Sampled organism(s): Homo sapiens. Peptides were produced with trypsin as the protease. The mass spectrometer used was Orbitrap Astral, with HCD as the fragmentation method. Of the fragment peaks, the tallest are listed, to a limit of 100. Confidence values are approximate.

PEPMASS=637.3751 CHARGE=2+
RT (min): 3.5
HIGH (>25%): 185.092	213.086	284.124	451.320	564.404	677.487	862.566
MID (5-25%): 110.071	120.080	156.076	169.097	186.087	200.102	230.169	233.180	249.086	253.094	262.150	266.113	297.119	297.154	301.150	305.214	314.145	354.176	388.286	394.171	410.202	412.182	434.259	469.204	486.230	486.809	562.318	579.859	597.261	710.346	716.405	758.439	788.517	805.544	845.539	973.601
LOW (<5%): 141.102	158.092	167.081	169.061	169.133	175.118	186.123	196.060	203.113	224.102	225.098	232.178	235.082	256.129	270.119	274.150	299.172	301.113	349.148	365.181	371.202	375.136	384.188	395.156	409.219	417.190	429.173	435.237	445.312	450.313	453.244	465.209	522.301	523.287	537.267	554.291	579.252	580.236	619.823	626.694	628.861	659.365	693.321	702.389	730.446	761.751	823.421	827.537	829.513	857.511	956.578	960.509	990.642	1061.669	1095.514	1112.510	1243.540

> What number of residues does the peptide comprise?
The peptide has 9 residues.

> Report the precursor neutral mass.
1272.736 Da, the result of (m/z minus 1.00728) times 2.

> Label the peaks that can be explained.
- 451.320: y1
- 564.404: y2
- 677.487: y3
- 805.544: y4
- 862.566: y5
- 1061.669: y7
- 579.859: y8^2+
- 213.086: b2
- 284.124: b3
- 412.182: b4
- 469.204: b5
- 597.261: b6
- 710.346: b7
- 788.517: y4-NH3
- 845.539: y5-NH3
- 973.601: y6-NH3
- 266.113: b3-H2O
- 394.171: b4-H2O
- 395.156: b4-NH3
- 579.252: b6-H2O
- 580.236: b6-NH3
- 693.321: b7-NH3
- 185.092: a2
- 256.129: a3
- 384.188: a4
- 628.861: parent-NH3^2+
- 141.102: internal PA-CO
- 158.092: internal QG-CO
- 169.097: internal PA
- 186.087: internal QG
- 200.102: internal AQ
- 297.154: internal PAQ
- 299.172: internal GQL
- 314.145: internal QGQ
- 354.176: internal PAQG
- 305.214: cleaved tag

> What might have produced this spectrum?
DPAQGQLLK[TMTpro] (prob. 99%)

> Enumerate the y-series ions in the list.
y1, y2, y3, y4, y5, y7 and y8.

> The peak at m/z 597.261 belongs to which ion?
mz=597.261; ion=b6; description=the first 6 residues (DPAQGQ), charge 1+

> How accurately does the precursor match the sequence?
theoretical_mz=637.3754; error=-0.5 ppm.

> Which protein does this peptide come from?
Glycerol-3-phosphate dehydrogenase [NAD(+)], cytoplasmic (GPD1, P21695), residues 170 to 178.